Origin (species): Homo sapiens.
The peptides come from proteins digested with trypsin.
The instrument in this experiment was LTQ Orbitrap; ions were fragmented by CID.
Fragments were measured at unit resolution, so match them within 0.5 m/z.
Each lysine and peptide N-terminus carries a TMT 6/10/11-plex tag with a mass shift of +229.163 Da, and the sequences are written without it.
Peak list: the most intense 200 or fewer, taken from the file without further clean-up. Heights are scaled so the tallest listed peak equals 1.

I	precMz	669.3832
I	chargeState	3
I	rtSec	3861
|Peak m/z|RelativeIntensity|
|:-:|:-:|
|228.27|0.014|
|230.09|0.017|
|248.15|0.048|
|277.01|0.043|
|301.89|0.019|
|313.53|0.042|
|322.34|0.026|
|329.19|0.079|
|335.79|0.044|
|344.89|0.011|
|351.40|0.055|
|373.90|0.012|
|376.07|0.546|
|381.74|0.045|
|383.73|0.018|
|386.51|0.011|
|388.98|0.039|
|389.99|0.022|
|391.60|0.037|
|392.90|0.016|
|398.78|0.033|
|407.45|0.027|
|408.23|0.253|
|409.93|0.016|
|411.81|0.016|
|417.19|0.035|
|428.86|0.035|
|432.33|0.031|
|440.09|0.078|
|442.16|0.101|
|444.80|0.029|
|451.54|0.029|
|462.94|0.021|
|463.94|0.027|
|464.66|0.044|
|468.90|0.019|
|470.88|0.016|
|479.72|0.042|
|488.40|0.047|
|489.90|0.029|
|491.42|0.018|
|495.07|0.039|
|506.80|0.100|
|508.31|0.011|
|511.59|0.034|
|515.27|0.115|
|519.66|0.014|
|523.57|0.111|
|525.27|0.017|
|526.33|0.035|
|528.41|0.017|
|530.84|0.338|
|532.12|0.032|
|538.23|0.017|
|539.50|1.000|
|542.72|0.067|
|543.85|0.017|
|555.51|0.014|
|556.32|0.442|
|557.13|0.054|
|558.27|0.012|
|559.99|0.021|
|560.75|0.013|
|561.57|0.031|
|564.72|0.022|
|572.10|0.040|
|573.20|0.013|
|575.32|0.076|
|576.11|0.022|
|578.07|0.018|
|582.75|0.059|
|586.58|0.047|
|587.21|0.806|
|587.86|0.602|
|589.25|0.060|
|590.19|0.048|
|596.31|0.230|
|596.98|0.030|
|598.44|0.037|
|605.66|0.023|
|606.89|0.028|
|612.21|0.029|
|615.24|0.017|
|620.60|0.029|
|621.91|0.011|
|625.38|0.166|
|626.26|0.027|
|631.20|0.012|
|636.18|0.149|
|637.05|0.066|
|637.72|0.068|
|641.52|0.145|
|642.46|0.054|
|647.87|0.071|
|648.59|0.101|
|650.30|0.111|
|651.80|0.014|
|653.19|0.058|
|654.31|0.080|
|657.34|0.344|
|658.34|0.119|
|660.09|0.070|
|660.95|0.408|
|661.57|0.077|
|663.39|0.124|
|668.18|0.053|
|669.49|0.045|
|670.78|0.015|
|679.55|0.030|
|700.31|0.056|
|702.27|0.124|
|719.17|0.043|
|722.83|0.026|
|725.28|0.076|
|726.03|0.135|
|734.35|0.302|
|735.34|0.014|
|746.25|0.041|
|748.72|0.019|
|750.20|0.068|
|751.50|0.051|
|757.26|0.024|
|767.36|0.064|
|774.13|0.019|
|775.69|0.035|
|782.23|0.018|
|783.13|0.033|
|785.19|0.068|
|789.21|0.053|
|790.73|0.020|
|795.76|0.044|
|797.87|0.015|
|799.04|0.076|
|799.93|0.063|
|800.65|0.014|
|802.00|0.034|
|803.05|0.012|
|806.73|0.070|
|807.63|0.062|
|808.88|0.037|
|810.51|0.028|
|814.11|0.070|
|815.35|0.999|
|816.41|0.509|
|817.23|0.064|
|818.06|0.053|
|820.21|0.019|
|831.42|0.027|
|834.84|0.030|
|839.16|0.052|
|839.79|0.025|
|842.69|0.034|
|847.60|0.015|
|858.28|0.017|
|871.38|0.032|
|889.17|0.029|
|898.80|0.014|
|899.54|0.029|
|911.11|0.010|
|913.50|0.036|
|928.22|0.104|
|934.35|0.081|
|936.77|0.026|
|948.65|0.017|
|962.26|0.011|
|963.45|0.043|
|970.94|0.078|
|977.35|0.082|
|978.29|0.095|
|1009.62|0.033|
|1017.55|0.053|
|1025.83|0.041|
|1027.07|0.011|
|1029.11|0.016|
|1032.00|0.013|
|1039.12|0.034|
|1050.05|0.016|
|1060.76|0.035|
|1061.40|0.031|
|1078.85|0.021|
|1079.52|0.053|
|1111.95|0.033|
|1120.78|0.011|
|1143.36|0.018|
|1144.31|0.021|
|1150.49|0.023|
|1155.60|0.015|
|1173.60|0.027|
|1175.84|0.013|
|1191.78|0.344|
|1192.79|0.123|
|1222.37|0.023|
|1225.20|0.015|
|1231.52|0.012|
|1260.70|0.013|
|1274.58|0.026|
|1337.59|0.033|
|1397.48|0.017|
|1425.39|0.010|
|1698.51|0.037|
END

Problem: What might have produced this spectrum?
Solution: VLNLPPNTIM[Oxidation]EYK (0.99)

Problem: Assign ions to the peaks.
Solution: 329.19: b1, 376.07: y1, 408.23: y4++, 442.16: b2, 515.27: y6++, 530.84: b8-H2O++, 539.50: y2 or b8++, 556.32: b3, 557.13: b3 isotope, 587.21: b9-H2O++, 596.31: b9++, 641.52: a4, 650.30: y3-H2O, 663.39: parent-H2O+++, 726.03: y10++, 734.35: b11++, 815.35: y4, 816.41: y4 isotope, 928.22: y5, 977.35: b7, 1191.78: b9, 1192.79: b9 isotope, 1337.59: y9

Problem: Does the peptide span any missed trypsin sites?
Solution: Zero.

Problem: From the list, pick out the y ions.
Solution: y1, y4, y5, y6, y9 and y10.